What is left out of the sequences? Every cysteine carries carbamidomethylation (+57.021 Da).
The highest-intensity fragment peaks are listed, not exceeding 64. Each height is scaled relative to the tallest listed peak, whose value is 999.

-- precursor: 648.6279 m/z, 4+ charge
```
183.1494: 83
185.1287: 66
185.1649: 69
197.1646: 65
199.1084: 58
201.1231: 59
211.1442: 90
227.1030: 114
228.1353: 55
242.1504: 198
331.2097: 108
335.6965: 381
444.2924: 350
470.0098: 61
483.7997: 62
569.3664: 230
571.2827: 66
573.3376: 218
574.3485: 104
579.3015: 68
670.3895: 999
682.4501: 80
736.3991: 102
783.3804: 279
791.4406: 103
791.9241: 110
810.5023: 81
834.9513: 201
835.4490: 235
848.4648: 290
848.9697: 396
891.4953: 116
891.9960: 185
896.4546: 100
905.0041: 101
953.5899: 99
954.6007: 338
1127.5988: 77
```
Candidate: KVLEVLQLSDALRDDILPELGVR
Confidence: 99%
Other possibilities: none
PTMs: none | Molecular formula: C115H199N31O36 | Explained intensity: 73% | Organism: Mus musculus | Precursor neutral mass: 2590.482 Da
Annotation:
670.3895: y6
848.9697: b15²⁺+i
335.6965: y6²⁺
444.2924: y4
848.4648: b15²⁺
835.4490: y15²⁺+i
569.3664: b5
573.3376: y5
834.9513: y15²⁺
242.1504: internal LQ
891.9960: y16²⁺+i
891.4953: y16²⁺
227.1030: internal PE
331.2097: y3
791.4406: y14²⁺
905.0041: b16²⁺
211.1442: b2-NH3
810.5023: b7
682.4501: b6
185.1287: internal AL
201.1231: internal LS
199.1084: internal PE-CO

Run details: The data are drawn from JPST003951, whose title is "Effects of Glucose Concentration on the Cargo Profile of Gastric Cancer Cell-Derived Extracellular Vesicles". Species: Mus musculus. Sample conditions: strain: GAN-KP gastric cancer cells; material: extracellular vesicles from conditioned medium. Enzyme used for proteolysis: trypsin. Data were collected on Q Exactive.